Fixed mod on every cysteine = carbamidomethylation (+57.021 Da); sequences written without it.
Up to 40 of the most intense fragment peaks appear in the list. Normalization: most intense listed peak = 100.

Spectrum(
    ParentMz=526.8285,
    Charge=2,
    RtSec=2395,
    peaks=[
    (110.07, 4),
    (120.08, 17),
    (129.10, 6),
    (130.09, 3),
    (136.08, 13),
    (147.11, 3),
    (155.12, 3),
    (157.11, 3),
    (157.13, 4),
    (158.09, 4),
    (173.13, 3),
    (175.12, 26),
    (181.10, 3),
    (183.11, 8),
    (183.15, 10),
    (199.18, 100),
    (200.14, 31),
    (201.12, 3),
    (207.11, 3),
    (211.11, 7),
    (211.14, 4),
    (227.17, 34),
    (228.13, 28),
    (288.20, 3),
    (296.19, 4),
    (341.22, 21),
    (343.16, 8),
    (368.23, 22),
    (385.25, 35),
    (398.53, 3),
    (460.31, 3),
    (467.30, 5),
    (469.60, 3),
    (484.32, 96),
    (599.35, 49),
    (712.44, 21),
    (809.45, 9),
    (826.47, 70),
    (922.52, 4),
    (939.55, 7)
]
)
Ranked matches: no reliable match

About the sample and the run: Source organism: Saccharomycopsis capsularis. Sample conditions: strain: NRRL Y-17639; genotype: wild type; material: cells; medium: YPD agar; time: vegetative growth, 3 days. Proteins were cut into peptides with trypsin. Acquisition: HCD on Q Exactive.